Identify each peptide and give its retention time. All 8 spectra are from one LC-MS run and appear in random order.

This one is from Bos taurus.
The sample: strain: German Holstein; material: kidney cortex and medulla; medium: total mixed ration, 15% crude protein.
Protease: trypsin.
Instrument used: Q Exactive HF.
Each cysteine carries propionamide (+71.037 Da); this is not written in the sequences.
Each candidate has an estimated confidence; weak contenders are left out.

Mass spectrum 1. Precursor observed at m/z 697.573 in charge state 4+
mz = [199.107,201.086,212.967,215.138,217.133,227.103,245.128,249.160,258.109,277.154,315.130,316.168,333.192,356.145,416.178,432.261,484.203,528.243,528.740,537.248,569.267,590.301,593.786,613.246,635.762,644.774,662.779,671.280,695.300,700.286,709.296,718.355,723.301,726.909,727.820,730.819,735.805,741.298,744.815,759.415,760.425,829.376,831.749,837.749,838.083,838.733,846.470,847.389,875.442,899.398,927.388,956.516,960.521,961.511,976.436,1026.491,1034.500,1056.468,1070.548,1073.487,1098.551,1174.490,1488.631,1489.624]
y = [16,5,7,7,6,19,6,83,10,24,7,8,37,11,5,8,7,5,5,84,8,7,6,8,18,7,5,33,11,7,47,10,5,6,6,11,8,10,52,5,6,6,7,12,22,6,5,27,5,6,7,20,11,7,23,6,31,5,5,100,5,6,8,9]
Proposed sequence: FPTLEHCCTGGEALLPEEQEQWK
Assignment confidence: confident, 99%
Lower-ranked matches: -
Peak labels:
* 199.107 = internal PT
* 201.086 = internal EA
* 215.138 = internal TL
* 217.133 = a2+
* 227.103 = internal PE
* 245.128 = b2+
* 258.109 = internal EQ
* 315.130 = internal GGEA
* 316.168 = y2-NH3+
* 333.192 = y2+
* 356.145 = internal PEE
* 484.203 = internal PEEQ
* 528.243 = y8-H2O++
* 528.740 = y8-NH3++
* 537.248 = y8++
* 590.301 = y4+
* 593.786 = y9++
* 613.246 = internal PEEQE
* 635.762 = b11-H2O++
* 644.774 = b11++
* 700.286 = b12-H2O++
* 709.296 = b12++
* 718.355 = y5+
* 735.805 = b13-H2O++
* 744.815 = b13++
* 829.376 = y6-H2O+
* 847.389 = y6+
* 899.398 = b7+
* 976.436 = y7+
* 1056.468 = y8-NH3+
* 1073.487 = y8+
* 1174.490 = b9+
* 1488.631 = b13+
* 1489.624 = b13+ 13C
RT (min): 58.5

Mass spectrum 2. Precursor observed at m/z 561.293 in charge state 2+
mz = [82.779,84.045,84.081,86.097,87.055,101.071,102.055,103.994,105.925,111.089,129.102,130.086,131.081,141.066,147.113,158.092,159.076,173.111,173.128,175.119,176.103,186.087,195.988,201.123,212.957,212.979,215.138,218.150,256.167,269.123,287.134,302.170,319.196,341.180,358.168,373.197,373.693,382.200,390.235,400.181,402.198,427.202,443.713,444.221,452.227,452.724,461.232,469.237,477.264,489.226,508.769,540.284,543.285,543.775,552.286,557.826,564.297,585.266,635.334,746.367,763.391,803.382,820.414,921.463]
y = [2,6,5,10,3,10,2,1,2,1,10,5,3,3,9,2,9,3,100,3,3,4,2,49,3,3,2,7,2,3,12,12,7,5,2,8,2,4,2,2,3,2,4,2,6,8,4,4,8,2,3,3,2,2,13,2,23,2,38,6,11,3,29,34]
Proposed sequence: SLTGQASSATAK
Assignment confidence: confident, 99%
Lower-ranked matches: -
Peak labels:
* 84.045 = imm(Q-NH3)
* 84.081 = imm(K-NH3)
* 86.097 = imm(L/I)
* 101.071 = imm(Q)
* 129.102 = y1-H2O+
* 130.086 = y1-NH3+
* 131.081 = internal TG-CO
* 141.066 = internal TG-H2O
* 147.113 = y1+
* 158.092 = internal GQ-CO
* 159.076 = internal TG
* 173.128 = a2+
* 186.087 = internal GQ
* 201.123 = b2+
* 215.138 = internal LT
* 218.150 = y2+
* 269.123 = internal TGQ-H2O
* 287.134 = internal TGQ
* 302.170 = b3+
* 319.196 = y3+
* 341.180 = b4-H2O+
* 373.197 = y8-H2O++
* 382.200 = y8++
* 390.235 = y4+
* 402.198 = y9-NH3++
* 452.227 = y10-H2O++
* 452.724 = y10-NH3++
* 461.232 = y10++
* 469.237 = b5-H2O+
* 477.264 = y5+
* 508.769 = y11-H2O++
* 552.286 = p-H2O++
* 564.297 = y6+
* 635.334 = y7+
* 746.367 = y8-NH3+
* 763.391 = y8+
* 803.382 = b9+
* 820.414 = y9+
* 921.463 = y10+
RT (min): 13.3

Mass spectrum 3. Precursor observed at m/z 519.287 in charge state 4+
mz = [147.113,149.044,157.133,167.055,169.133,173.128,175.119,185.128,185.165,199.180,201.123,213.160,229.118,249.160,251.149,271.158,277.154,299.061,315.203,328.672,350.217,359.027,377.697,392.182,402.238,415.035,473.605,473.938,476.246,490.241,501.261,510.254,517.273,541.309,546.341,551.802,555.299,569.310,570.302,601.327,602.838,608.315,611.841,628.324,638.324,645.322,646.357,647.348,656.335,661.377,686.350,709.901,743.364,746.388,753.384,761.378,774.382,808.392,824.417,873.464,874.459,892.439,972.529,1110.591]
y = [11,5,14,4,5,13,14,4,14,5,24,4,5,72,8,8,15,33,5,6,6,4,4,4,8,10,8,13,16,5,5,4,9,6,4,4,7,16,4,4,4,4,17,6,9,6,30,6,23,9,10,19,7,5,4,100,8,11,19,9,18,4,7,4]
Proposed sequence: DSRPLSPVLHVVKDESPAK
Assignment confidence: confident, 99%
Lower-ranked matches: -
Peak labels:
* 147.113 = y1+
* 201.123 = y2-NH3+
* 315.203 = y3+
* 328.672 = b6++
* 350.217 = internal VLH
* 402.238 = y4+
* 473.605 = y13+++
* 473.938 = y13+++ 13C
* 541.309 = a5+
* 546.341 = internal PVLHV
* 551.802 = b10++
* 555.299 = y10++
* 569.310 = b5+
* 602.838 = y11-H2O++
* 611.841 = y11++
* 638.324 = b6-H2O+
* 656.335 = b6+
* 661.377 = y12++
* 709.901 = y13++
* 753.384 = b7+
* 873.464 = y8+
* 972.529 = y9+
Another precursor seems to contribute: YLDGLTAER (2+), giving y1+ 175.119, b2+ 277.154, b3+ 392.182, y4+ 476.246, y7+ 761.378, y8+ 874.459
RT (min): 40.9

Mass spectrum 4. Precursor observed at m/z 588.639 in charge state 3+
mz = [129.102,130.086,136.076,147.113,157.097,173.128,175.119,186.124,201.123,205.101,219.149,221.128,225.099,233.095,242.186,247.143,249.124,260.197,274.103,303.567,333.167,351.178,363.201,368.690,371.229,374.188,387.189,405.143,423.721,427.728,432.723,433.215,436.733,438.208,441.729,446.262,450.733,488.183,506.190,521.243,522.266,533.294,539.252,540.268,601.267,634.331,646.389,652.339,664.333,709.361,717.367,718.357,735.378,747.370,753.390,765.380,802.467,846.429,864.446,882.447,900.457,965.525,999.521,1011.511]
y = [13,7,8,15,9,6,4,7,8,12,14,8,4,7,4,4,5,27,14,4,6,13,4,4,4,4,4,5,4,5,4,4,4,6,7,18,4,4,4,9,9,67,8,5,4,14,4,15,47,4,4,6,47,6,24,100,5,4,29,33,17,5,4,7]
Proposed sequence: NVHSTLTFVTMSGELK
Assignment confidence: confident, 99%
Lower-ranked matches: -
Peak labels:
* 129.102 = y1-H2O+
* 130.086 = y1-NH3+
* 147.113 = y1+
* 173.128 = internal VT-CO
* 186.124 = a2+
* 201.123 = internal VT
* 205.101 = internal TM-CO
* 219.149 = internal FV-CO
* 221.128 = internal TF-CO
* 225.099 = internal HS
* 233.095 = internal TM
* 242.186 = y2-H2O+
* 247.143 = internal FV
* 249.124 = internal TF
* 260.197 = y2+
* 274.103 = internal SGE
* 333.167 = b3-H2O+
* 351.178 = b3+
* 368.690 = b7-NH3++
* 371.229 = y3-H2O+
* 374.188 = y7-H2O++
* 387.189 = internal SGEL
* 405.143 = internal MSGE
* 423.721 = y8-H2O++
* 432.723 = y8++
* 438.208 = b4+
* 441.729 = b8-H2O++
* 446.262 = y4+
* 450.733 = b8++
* 521.243 = b5-H2O+
* 533.294 = y5+
* 539.252 = b5+
* 634.331 = b6-H2O+
* 652.339 = b6+
* 664.333 = y6+
* 735.378 = b7-H2O+
* 747.370 = y7-H2O+
* 753.390 = b7+
* 765.380 = y7+
* 846.429 = y8-H2O+
* 864.446 = y8+
* 882.447 = b8-H2O+
* 900.457 = b8+
* 999.521 = b9+
* 1011.511 = y9+
RT (min): 52.5

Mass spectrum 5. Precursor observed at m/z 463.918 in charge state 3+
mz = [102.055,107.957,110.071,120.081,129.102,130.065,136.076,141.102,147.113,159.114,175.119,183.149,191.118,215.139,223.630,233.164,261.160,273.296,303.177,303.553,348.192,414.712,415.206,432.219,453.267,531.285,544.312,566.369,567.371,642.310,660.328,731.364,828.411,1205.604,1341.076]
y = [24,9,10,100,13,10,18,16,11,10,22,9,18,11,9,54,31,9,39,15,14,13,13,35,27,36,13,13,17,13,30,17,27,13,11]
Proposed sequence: LFSLTPAEVEQR
Assignment confidence: confident, 99%
Lower-ranked matches: -
Peak labels:
* 102.055 = imm(E)
* 120.081 = imm(F)
* 175.119 = y1+
* 215.139 = internal LT
* 233.164 = a2+
* 261.160 = b2+
* 303.177 = y2+
* 348.192 = b3+
* 414.712 = y7++
* 432.219 = y3+
* 531.285 = y4+
* 544.312 = b5-H2O+
* 642.310 = y5-H2O+
* 660.328 = y5+
* 731.364 = y6+
* 828.411 = y7+
RT (min): 55.9

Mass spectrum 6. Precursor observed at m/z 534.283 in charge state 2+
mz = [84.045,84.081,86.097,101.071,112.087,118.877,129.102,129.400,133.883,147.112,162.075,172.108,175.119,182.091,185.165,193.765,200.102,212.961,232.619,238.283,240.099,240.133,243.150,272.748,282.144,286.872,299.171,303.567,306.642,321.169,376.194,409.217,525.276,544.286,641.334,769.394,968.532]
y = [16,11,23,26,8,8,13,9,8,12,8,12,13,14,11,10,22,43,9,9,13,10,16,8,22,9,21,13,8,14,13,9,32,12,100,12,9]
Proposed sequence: QAVQPGPAGSR
Assignment confidence: confident, 99%
Lower-ranked matches: -
Peak labels:
* 84.045 = imm(Q-NH3)
* 101.071 = a1+
* 112.087 = imm(R-NH3)
* 172.108 = a2+
* 175.119 = y1+
* 182.091 = b2-H2O+
* 200.102 = b2+
* 282.144 = b3-NH3+
* 299.171 = b3+
* 321.169 = y7++
* 376.194 = y8-H2O++
* 409.217 = b4-H2O+
* 525.276 = p-H2O++
* 544.286 = y6+
* 641.334 = y7+
* 769.394 = y8+
RT (min): 11.6

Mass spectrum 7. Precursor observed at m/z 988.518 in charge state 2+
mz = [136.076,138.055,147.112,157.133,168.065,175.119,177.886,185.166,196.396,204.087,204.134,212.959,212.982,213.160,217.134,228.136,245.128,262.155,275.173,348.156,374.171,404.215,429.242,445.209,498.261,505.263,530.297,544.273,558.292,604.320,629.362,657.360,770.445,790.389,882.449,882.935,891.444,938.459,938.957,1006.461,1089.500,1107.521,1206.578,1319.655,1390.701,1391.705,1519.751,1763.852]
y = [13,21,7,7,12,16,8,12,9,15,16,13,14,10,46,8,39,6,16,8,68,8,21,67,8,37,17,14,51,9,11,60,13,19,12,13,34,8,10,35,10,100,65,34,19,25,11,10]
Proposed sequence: VLPFEALVTDTGEVTEAGK
Assignment confidence: confident, 99%
Lower-ranked matches: -
Peak labels:
* 147.112 = y1+
* 185.166 = a2+
* 204.134 = y2+
* 213.160 = b2+
* 217.134 = internal PF-CO
* 245.128 = internal PF
* 275.173 = y3+
* 348.156 = internal FEA
* 374.171 = internal PFE
* 404.215 = y4+
* 445.209 = internal PFEA
* 505.263 = y5+
* 558.292 = internal PFEAL
* 604.320 = y6+
* 629.362 = a6+
* 657.360 = b6+
* 770.445 = b7+
* 790.389 = y8+
* 882.449 = y17++
* 891.444 = y9+
* 1006.461 = y10+
* 1089.500 = y11-H2O+
* 1107.521 = y11+
* 1206.578 = y12+
* 1319.655 = y13+
* 1390.701 = y14+
* 1391.705 = y14+ 13C
* 1519.751 = y15+
* 1763.852 = y17+
RT (min): 78.8

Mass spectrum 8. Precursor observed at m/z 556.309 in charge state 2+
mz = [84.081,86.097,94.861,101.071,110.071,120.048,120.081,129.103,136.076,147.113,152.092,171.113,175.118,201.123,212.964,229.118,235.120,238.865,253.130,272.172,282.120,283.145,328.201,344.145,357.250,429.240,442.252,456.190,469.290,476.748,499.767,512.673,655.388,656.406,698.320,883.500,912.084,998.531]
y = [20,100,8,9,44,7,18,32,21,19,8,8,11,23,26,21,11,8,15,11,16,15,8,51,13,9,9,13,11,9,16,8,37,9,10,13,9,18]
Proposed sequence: IDDIVSGHKK
Assignment confidence: confident, 99%
Lower-ranked matches: -
Peak labels:
* 84.081 = imm(K-NH3)
* 86.097 = imm(L/I)
* 110.071 = imm(H)
* 129.103 = y1-H2O+
* 147.113 = y1+
* 201.123 = a2+
* 229.118 = b2+
* 282.120 = internal SGH
* 328.201 = y6++
* 344.145 = b3+
* 442.252 = y8++
* 469.290 = y4+
* 499.767 = y9++
* 655.388 = y6+
* 883.500 = y8+
* 998.531 = y9+
RT (min): 13.7